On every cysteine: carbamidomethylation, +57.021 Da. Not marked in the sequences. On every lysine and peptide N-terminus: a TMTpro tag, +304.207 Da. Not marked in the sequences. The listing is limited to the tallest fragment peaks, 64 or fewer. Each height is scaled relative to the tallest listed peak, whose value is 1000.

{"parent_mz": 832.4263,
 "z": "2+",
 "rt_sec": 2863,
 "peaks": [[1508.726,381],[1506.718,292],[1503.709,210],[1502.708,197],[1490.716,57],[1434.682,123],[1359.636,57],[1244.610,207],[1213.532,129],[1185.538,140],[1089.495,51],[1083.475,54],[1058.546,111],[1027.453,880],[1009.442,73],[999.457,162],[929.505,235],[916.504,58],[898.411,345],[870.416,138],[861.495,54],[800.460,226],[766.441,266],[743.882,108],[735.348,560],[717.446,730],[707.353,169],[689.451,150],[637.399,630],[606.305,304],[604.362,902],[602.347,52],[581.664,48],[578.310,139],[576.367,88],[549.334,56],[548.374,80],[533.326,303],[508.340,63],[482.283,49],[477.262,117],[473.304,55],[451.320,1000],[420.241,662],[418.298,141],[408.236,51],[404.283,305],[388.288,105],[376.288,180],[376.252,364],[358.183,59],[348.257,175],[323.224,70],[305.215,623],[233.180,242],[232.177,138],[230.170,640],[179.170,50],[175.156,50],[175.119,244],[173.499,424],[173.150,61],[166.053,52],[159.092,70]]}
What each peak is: {"y1 +K": 451.320, "y2 +W": 637.399, "y3 +E": 766.441, "y4 +Y": 929.505, "y5 +E": 1058.546, "y7 +GE": 1244.610, "b1 +D": 420.241, "b2 +G": 477.262, "b3 +E": 606.305, "b4 +E": 735.348, "b5 +Y": 898.411, "b6 +E": 1027.453, "b7 +W": 1213.532, "b6-H2O": 1009.442, "a3": 578.310, "a4": 707.353, "a5": 870.416, "a6": 999.457, "a7": 1185.538, "Imm-W": 159.092, "intact tag": 305.215}
Peptide matches:
1. DGEEYEWK | firm
Elemental formula: C63[13C]14H112N12[15N]4O24
Monoisotopic mass: 1662.8386 Da
Bond coverage: 7 of 7
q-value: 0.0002
Source protein: Sodium bicarbonate cotransporter 3 (Slc4a7, Q9R1N3)
Protein positions: 128-135

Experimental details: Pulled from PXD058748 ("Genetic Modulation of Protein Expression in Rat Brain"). Sample species: Rattus norvegicus. Sample details: material: whole brain. Digest: trypsin. Instrument: Orbitrap Fusion, HCD.